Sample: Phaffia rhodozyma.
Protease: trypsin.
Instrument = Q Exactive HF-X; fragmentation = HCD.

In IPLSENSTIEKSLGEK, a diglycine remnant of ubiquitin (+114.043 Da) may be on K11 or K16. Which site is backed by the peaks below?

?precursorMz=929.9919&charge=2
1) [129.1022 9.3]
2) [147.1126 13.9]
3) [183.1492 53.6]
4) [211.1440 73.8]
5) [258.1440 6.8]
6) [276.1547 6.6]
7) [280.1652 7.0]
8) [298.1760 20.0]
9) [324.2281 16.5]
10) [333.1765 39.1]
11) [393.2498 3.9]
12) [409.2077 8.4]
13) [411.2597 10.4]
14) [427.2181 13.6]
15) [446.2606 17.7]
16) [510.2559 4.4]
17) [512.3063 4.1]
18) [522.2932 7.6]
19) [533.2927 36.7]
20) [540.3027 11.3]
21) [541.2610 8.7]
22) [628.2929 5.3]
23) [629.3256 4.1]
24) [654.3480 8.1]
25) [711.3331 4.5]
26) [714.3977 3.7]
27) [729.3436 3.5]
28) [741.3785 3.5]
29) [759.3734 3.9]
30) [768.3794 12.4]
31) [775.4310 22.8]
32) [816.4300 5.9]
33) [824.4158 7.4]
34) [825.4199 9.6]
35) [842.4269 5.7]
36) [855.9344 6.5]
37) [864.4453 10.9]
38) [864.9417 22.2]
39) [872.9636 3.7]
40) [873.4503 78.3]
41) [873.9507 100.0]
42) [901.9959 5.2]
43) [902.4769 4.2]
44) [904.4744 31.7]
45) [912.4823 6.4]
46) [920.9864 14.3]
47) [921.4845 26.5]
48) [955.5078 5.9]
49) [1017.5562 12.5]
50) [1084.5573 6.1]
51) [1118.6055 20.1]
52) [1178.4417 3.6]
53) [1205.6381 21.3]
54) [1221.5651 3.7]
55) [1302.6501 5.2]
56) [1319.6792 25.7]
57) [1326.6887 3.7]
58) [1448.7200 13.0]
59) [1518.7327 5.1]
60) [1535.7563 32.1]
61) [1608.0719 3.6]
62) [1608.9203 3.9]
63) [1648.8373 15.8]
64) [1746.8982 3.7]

The residue carrying it is K11: IPLSENSTIEK[GG]SLGEK. y3+ at 333.1765, y4+ at 446.2606 and y5+ at 533.2927 can be explained by K11 but not by K16.

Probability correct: 99%
Peak assignments: {"y1-H2O+": 129.1022, "y1+": 147.1126, "a2+": 183.1492, "b2+": 211.1440, "y2-H2O+": 258.1440, "y2+": 276.1547, "PLS-H2O internal": 280.1652, "PLS internal": 298.1760, "b3+": 324.2281, "y3+": 333.1765, "b4-H2O+": 393.2498, "b4+": 411.2597, "PLSE internal": 427.2181, "y4+": 446.2606, "a5+": 512.3063, "b5-H2O+": 522.2932, "y5+": 533.2927, "b5+": 540.3027, "PLSEN internal": 541.2610, "PLSENS internal": 628.2929, "b6+": 654.3480, "b7+": 741.3785, "y13-H2O++": 759.3734, "y13++": 768.3794, "y6+": 775.4310, "b8-H2O+": 824.4158, "b8+": 842.4269, "y15-H2O++": 864.4453, "y15-NH3++": 864.9417, "y15++": 873.4503, "y15++ 13C": 873.9507, "y7+": 904.4744, "p-H2O++": 920.9864, "p-NH3++": 921.4845, "b9+": 955.5078, "y8+": 1017.5562, "b10+": 1084.5573, "y9+": 1118.6055, "y10+": 1205.6381, "y11-NH3+": 1302.6501, "y11+": 1319.6792, "b11+": 1326.6887, "y12+": 1448.7200, "y13-NH3+": 1518.7327, "y13+": 1535.7563, "y14+": 1648.8373}